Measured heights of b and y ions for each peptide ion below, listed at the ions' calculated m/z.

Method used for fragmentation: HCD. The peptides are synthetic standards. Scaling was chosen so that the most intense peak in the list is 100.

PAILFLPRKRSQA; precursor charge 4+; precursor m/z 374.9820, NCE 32
421.75 ... 100.0 y7++
282.18 ... 51.0 b3
169.10 ... 45.0 b2
551.83 ... 33.0 y9++
608.37 ... 31.0 y10++
478.29 ... 28.0 y8++
395.27 ... 22.0 b4
542.33 ... 5.0 b5
589.34 ... 5.0 y5
664.91 ... 4.0 y11++
373.23 ... 2.0 y6++

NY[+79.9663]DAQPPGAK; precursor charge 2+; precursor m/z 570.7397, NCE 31
469.28 ... 100.0 y5
783.40 ... 24.0 y8
358.08 ... 18.0 b2
473.11 ... 16.0 b3
372.22 ... 13.0 y4
544.14 ... 12.0 b4
668.37 ... 10.0 y7
1026.43 ... 7.0 y9
672.20 ... 6.0 b5
275.17 ... 4.0 y3
597.34 ... 4.0 y6
147.11 ... 2.0 y1
218.15 ... 1.0 y2

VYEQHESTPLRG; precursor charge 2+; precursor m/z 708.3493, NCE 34
759.40 ... 100.0 y7
896.46 ... 87.0 y8
630.36 ... 86.0 y6
263.14 ... 56.0 b2
448.73 ... 44.0 y8++
442.28 ... 43.0 y4
658.82 ... 34.0 y11++
1153.56 ... 30.0 y10
543.32 ... 23.0 y5
1024.52 ... 23.0 y9
392.18 ... 13.0 b3
577.28 ... 12.0 y10++
657.30 ... 9.0 b5
520.24 ... 7.0 b4

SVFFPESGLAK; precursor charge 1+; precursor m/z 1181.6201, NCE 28
701.38 ... 100.0 y7
848.45 ... 25.0 y8
475.29 ... 23.0 y5
995.52 ... 22.0 y9
334.18 ... 18.0 b3
388.26 ... 10.0 y4
964.48 ... 8.0 b9
1035.51 ... 7.0 b10
481.24 ... 6.0 b4
851.39 ... 5.0 b8
187.11 ... 2.0 b2
604.33 ... 2.0 y6
794.37 ... 2.0 b7

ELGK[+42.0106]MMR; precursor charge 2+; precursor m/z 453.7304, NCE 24
437.20 ... 100.0 y3
664.33 ... 93.0 y5
306.16 ... 39.0 y2
332.67 ... 33.0 y5++
175.12 ... 25.0 y1
607.31 ... 12.0 y4
304.16 ... 9.0 y4++
243.13 ... 5.0 b2
389.21 ... 3.0 y6++
777.41 ... 3.0 y6

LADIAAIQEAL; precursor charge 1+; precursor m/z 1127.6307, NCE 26
555.31 ... 100.0 b6
668.40 ... 43.0 b7
925.50 ... 28.0 b9
484.28 ... 26.0 b5
796.46 ... 14.0 b8
996.54 ... 14.0 b10
460.24 ... 10.0 y4
300.16 ... 9.0 b3
413.24 ... 8.0 b4
573.32 ... 8.0 y5
644.36 ... 3.0 y6
185.13 ... 2.0 b2
203.14 ... 2.0 y2
332.18 ... 2.0 y3
715.40 ... 2.0 y7

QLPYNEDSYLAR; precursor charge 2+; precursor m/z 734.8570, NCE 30
1227.56 ... 100.0 y10
614.29 ... 59.0 y10++
967.45 ... 38.0 y8
1130.51 ... 23.0 y9
609.34 ... 19.0 y5
724.36 ... 15.0 y6
853.41 ... 14.0 y7
242.15 ... 12.0 b2
175.12 ... 5.0 y1
246.16 ... 4.0 y2
359.24 ... 3.0 y3
522.30 ... 3.0 y4
670.83 ... 3.0 y11++
339.20 ... 2.0 b3

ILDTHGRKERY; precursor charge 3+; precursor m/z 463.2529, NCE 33
581.29 ... 100.0 y9++
637.83 ... 91.0 y10++
523.78 ... 45.0 y8++
473.25 ... 6.0 y7++
227.18 ... 5.0 b2
338.18 ... 3.0 y2
404.72 ... 2.0 y6++
467.22 ... 2.0 y3
595.32 ... 2.0 y4

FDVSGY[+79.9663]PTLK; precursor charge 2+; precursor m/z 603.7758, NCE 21
845.38 ... 100.0 y7
472.73 ... 55.0 y8++
263.10 ... 50.0 b2
758.35 ... 42.0 y6
944.45 ... 36.0 y8
362.17 ... 31.0 b3
449.20 ... 14.0 b4
458.30 ... 11.0 y4
1059.48 ... 9.0 y9
701.33 ... 5.0 y5
749.25 ... 5.0 b6
147.11 ... 3.0 y1
423.19 ... 3.0 y7++
506.22 ... 2.0 b5
530.24 ... 2.0 y9++

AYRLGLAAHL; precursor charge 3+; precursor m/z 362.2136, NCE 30
269.16 ... 100.0 y2
745.44 ... 96.0 b7
561.31 ... 73.0 b5
507.30 ... 72.0 y9++
411.24 ... 57.0 y4
425.77 ... 37.0 y8++
340.20 ... 36.0 y3
391.21 ... 32.0 b3
674.40 ... 30.0 b6
581.34 ... 11.0 y6
235.11 ... 9.0 b2
196.11 ... 8.0 b3++
504.29 ... 8.0 b4
524.32 ... 8.0 y5
132.10 ... 5.0 y1
206.12 ... 5.0 y4++

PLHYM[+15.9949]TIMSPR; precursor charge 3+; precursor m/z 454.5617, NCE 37
490.24 ... 100.0 y4
359.20 ... 28.0 y3
348.20 ... 27.0 b3
175.12 ... 24.0 y1
272.17 ... 16.0 y2
603.33 ... 16.0 y5
511.27 ... 13.0 b4
704.38 ... 11.0 y6
329.65 ... 10.0 b5++
658.30 ... 8.0 b5
256.14 ... 5.0 b4++
759.35 ... 5.0 b6
380.18 ... 2.0 b6++
211.14 ... 1.0 b2